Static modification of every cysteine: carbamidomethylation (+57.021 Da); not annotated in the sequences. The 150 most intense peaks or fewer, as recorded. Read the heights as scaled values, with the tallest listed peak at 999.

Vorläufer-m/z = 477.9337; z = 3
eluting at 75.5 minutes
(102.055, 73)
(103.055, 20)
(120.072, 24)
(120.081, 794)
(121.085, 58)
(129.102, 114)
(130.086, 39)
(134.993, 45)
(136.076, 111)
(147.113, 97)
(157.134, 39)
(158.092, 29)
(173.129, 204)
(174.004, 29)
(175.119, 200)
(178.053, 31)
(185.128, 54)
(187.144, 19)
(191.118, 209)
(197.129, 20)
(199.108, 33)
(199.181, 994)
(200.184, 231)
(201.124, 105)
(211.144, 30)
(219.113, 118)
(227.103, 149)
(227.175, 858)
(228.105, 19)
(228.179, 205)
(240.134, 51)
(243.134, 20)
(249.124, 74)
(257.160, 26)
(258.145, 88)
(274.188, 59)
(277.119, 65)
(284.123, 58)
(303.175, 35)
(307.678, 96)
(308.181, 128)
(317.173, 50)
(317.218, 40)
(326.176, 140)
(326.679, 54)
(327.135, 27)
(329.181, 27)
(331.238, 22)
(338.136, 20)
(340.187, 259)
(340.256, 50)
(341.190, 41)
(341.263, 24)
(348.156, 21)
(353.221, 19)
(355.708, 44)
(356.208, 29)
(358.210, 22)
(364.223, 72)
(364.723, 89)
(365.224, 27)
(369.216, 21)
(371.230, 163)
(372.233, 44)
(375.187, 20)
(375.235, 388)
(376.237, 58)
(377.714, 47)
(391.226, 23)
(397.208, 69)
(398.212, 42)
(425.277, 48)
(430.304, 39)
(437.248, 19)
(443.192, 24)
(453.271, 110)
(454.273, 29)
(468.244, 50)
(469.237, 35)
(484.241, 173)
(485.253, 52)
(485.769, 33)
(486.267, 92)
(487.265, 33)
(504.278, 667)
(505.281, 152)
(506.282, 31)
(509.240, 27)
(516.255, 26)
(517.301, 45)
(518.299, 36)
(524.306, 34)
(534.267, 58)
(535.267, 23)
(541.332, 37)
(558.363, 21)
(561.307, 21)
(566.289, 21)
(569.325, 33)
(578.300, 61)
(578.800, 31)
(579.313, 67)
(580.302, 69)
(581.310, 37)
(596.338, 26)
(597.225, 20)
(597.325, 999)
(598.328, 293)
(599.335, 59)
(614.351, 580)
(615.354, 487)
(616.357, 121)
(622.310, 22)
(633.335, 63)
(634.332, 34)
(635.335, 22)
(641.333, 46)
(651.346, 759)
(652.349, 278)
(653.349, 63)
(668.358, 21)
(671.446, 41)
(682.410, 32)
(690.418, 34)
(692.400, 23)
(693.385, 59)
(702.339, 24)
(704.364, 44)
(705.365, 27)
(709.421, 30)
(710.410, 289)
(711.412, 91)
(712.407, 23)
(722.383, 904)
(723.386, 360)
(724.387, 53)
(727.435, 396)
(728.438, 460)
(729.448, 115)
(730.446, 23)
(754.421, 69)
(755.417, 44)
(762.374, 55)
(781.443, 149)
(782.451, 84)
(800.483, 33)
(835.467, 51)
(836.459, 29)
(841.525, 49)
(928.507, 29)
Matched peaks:
175.119 y1+ +R
274.188 y2+ +V
375.235 y3+ +T
504.278 y4+ +E
651.346 y5+ +F
326.176 y5++
722.383 y6+ +A
835.467 y7+ +I
258.145 b2+ +KE
484.241 b4+ +PE
597.325 b5+ +L
710.410 b6+ +I
355.708 b6++
781.443 b7+ +A
391.226 b7++
928.507 b8+ +F
158.092 y1-NH3+
257.160 y2-NH3+
358.210 y3-NH3+
486.267 y4-H2O+
633.335 y5-H2O+
317.173 y5-H2O++
240.134 b2-H2O+
579.313 b5-H2O+
580.302 b5-NH3+
692.400 b6-H2O+
693.385 b6-NH3+
682.410 a6+
157.134 internal-IA-CO
173.129 internal-TV-CO
185.128 internal-IA
191.118 internal-AF-CO
199.108 internal-EP-CO
199.181 internal-LI-CO
201.124 internal-TV
219.113 internal-AF
227.103 internal-EP
227.175 internal-LI
243.134 internal-EL
249.124 internal-FE-CO
277.119 internal-FE
340.187 internal-PEL
348.156 internal-AFE
453.271 internal-PELI
524.306 internal-PELIA
102.055 E immonium
120.081 F immonium
121.085 F immonium isotope
200.184 internal-LI-CO isotope
228.105 internal-EP isotope
228.179 internal-LI isotope
326.679 y5++ isotope
341.190 internal-PEL isotope
356.208 b6++ isotope
376.237 y3+ isotope
454.273 internal-PELI isotope
505.281 y4+ isotope
506.282 y4+ 2nd isotope
581.310 b5-NH3+ isotope
598.328 b5+ isotope
599.335 b5+ 2nd isotope
652.349 y5+ isotope
653.349 y5+ 2nd isotope
711.412 b6+ isotope
723.386 y6+ isotope
724.387 y6+ 2nd isotope
782.451 b7+ isotope
Ranking:
1. KEPELIAFETVR | 99%
Modified residues: none
Theoretical neutral mass: 1430.7769 Da
Intensity explained: 69%
Cleavages seen: 9 of 11
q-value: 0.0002
From protein: Rpn-3 (WBGene00281597, A0A2A6CCR6)
Location: 39-50
Neutral mass: 1430.779 Da
Likely also present: FRETVELQIGLK (3+, m/z 478.28): y1+ 147.113, y3+ 317.218, y4+ 430.304, b4+ 534.267, y5+ 558.363, y6+ 671.446, b6+ 762.374, y7+ 800.483

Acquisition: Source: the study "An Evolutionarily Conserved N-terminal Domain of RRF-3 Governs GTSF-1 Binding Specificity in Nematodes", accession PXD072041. The study covers Caenorhabditis briggsae and Pristionchus pacificus. Sample conditions: material: whole animals (gravid adults); genotype: wild type; treatment: IgG control (rabbit IgG); time: adult; extract: immunoprecipitation. Protease used: trypsin. Note that the data were acquired on Q Exactive Plus with HCD fragmentation.